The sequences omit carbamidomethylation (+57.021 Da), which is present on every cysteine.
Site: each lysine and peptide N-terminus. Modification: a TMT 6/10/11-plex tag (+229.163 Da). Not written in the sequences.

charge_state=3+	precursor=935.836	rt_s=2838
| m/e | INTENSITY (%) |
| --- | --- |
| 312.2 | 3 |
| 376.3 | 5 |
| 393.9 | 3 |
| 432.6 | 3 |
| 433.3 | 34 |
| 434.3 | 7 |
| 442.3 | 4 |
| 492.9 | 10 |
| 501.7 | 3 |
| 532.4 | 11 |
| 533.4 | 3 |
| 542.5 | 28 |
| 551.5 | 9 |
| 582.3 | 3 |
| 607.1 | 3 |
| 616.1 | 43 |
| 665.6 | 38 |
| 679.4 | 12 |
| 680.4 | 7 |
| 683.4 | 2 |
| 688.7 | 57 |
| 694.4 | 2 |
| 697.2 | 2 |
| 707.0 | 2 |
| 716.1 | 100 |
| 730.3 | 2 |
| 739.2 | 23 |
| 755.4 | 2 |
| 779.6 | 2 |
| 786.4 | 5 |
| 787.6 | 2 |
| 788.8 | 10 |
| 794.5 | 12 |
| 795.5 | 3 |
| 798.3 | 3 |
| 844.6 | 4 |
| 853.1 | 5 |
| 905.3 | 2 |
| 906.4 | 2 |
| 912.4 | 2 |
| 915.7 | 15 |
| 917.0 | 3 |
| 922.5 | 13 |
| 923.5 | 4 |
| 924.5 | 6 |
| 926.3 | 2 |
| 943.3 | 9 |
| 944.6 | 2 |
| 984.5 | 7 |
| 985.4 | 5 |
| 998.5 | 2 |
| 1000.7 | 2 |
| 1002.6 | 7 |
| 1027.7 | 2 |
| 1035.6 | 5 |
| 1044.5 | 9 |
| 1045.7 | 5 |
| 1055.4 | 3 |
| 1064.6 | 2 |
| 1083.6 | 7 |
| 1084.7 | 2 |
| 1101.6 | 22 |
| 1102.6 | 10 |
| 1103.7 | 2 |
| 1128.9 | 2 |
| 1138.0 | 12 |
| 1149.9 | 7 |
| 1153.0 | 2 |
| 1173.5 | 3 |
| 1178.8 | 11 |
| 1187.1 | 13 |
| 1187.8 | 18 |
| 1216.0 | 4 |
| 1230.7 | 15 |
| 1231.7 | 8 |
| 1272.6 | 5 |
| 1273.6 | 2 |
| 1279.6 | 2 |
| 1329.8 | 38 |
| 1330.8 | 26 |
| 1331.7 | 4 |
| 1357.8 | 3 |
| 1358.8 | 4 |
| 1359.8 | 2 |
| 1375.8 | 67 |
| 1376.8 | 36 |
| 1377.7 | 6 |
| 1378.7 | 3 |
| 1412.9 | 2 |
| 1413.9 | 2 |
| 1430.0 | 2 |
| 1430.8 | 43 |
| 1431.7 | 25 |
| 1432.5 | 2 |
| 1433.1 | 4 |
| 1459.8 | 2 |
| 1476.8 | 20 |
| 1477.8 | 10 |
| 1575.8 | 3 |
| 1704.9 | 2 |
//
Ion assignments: 376.3 y1 +K, 433.3 y2 +G, 532.4 y3 +V, 679.4 y4 +F, 794.5 y5 +D, 922.5 y6 +Q, 1035.6 y7 +L, 1375.8 y10 +PEN, 688.7 y10++, 1476.8 y11 +T, 739.2 y11++, 788.8 y12++ +V, 1704.9 y13 +E, 853.1 y13++, 442.3 b2 +IV, 786.4 b6, 915.7 b7 +E, 1002.6 b8 +S, 1101.6 b9 +V, 551.5 b9++, 1230.7 b10 +E, 616.1 b10++, 1329.8 b11 +V, 665.6 b11++, 1430.8 b12 +T, 716.1 b12++, 1138.0 b19++, 1187.1 b20++ +V, 1357.8 y10-H2O, 1358.8 y10-NH3, 1459.8 y11-NH3, 984.5 b8-H2O, 1083.6 b9-H2O, 755.4 b13-H2O++, 434.3 y2 iso1, 533.4 y3 iso1, 795.5 y5 iso1, 923.5 y6 iso1, 985.4 b8-H2O iso1, 1084.7 b9-H2O iso1, 1102.6 b9 iso1, 1231.7 b10 iso1, 1330.8 b11 iso1, 1359.8 y10-NH3 iso1, 1376.8 y10 iso1, 1431.7 b12 iso1, 1477.8 y11 iso1
Ranking:
1. IVSGEAESVEVTPENLQDFVGK | confident
Formula: C118[13C]8H203N27[15N]2O42; Calculated mass: 2804.4849 Da; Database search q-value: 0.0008; From protein: Lon protease homolog, mitochondrial (LONP1, P36776); Stretches of unproven order: I1-V2, S3-A6, P13-N15

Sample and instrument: This one is from Homo sapiens. Sample conditions: material: cell line lysate. Proteins were proteolysed with trypsin. How were the spectra acquired? On Orbitrap Fusion, using CID. MS2 resolution: low (0.5 m/z tolerance).